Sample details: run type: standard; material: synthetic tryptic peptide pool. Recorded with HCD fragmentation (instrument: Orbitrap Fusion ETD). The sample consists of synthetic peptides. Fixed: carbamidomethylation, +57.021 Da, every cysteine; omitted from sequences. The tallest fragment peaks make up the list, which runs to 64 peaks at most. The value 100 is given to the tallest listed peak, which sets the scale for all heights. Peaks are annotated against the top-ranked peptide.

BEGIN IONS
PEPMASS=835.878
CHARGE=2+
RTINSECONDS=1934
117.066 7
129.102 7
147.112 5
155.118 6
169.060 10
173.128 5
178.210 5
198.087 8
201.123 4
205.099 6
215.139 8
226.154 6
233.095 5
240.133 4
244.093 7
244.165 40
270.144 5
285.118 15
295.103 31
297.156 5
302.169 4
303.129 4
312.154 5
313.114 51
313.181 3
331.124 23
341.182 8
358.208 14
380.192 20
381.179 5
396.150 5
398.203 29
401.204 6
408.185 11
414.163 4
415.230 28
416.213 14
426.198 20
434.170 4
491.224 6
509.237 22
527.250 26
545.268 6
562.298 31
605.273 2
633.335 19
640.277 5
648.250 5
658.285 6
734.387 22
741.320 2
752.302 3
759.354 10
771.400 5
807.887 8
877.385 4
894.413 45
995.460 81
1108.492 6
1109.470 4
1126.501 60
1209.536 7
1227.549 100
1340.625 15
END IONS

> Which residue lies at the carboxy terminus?
It is lysine (K).

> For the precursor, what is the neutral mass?
It comes to 1669.741 Da, via (m/z − 1.00728) × 2.

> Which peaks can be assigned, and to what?
147.112 (y1 +K), 244.165 (y2 +P), 358.208 (y3 +N), 415.230 (y4 +G), 562.298 (y5 +F), 633.335 (y6 +A), 734.387 (y7 +T), 894.413 (y8 +C), 995.460 (y9 +T), 1126.501 (y10 +M), 1227.549 (y11 +T), 1340.625 (y12 +I), 244.093 (b3 +EGG), 331.124 (b4 +S), 129.102 (y1-H2O), 226.154 (y2-H2O), 341.182 (y3-NH3), 398.203 (y4-NH3), 877.385 (y8-NH3), 1108.492 (y10-H2O), 1209.536 (y11-H2O), 605.273 (y11-H2O++), 169.060 (b2-H2O), 313.114 (b4-H2O), 426.198 (b5-H2O), 527.250 (b6-H2O), 658.285 (b7-H2O), 303.129 (a4), 173.128 (int SI-CO), 201.123 (int SI), 205.099 (int FG), 215.139 (int IT), 233.095 (int TM), 302.169 (int SIT), 434.170 (int TCTA)

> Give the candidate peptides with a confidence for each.
EGGSITMTCTAFGNPK
Confidence: secure, 99%
Runners-up: none

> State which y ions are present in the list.
y1, y2, y3, y4, y5, y6, y7, y8, y9, y10, y11 and y12.